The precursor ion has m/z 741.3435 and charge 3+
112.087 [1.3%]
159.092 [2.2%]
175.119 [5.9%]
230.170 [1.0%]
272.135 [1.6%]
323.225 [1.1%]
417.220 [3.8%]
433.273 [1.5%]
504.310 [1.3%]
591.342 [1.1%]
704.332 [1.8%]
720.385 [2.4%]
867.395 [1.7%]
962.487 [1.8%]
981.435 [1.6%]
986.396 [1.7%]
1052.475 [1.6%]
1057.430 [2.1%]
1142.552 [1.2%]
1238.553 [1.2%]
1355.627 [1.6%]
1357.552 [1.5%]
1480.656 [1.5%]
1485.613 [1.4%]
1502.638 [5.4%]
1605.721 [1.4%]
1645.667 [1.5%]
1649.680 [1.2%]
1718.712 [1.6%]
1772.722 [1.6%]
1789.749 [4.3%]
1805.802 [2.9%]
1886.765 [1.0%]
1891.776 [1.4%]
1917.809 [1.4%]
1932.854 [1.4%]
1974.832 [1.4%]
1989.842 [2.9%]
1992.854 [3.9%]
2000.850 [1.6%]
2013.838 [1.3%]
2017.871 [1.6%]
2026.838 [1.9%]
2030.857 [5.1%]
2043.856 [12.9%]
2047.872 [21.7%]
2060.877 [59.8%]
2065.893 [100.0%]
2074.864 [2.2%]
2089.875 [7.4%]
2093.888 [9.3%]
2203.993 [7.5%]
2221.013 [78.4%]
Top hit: (tmtpro)-QASEQNWANYSAEQNR with a sodium ion in place of a proton (+21.982 Da) (unlocalised)
How sure: leaning, 75%
Observed mass: 2221.009 Da
Annotated peaks: 175.119 (y1), 417.220 (y3), 704.332 (y6), 867.395 (y7), 981.435 (y8), 1052.475 (y9), 1238.553 (y10), 1480.656 (y12), 1718.712 (y14), 1789.749 (y15), 433.273 (b1), 504.310 (b2), 591.342 (b3), 1355.627 (b9), 1605.721 (b11), 1805.802 (b13), 272.135 (y2-NH3), 1772.722 (y15-NH3), 112.087 (immonium R-NH3), 159.092 (immonium W)

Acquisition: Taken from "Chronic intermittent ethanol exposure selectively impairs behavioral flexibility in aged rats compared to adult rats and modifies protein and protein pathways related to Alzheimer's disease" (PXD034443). Species: Rattus norvegicus. Sample conditions: material: hippocampus; time: young adult (8 weeks old at start); tmt mix: ethanol gavage and water gavage rats; fraction: 14. The digestion used trypsin. The experiment used Q Exactive HF as its mass spectrometer.